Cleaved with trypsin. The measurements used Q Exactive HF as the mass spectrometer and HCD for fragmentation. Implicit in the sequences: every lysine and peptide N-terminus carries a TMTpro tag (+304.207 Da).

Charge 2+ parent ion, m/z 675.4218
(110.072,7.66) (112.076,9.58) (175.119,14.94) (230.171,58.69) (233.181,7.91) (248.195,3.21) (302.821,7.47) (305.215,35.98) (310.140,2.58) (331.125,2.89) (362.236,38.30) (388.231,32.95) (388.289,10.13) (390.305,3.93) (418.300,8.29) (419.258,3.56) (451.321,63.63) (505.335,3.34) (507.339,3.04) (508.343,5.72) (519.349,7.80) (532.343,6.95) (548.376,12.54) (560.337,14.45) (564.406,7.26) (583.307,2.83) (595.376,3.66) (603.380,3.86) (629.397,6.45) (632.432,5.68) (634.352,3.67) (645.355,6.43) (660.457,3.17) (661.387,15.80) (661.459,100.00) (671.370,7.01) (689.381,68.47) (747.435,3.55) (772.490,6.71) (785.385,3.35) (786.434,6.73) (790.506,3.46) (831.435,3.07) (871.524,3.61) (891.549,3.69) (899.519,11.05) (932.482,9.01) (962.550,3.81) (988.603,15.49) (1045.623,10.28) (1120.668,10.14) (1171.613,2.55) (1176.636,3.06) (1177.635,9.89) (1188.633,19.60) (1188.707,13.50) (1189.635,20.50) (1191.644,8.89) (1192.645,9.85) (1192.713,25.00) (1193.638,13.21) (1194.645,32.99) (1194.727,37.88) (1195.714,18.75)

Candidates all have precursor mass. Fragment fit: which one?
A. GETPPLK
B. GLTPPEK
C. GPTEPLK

Select C (GPTEPLK). Count the b and y ions that match: 8 for A, 4 for B and 11 for C.

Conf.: very strong
Peak labels:
y1	451.321
y2	564.406
y3	661.459
y4	790.506
y5	891.549
y6	988.603
b1	362.236
b3	560.337
b4	689.381
b5	786.434
b6	899.519
y4-H2O	772.490
b4-H2O	671.370
a3	532.343
a4	661.387
a6	871.524
tag ion	305.215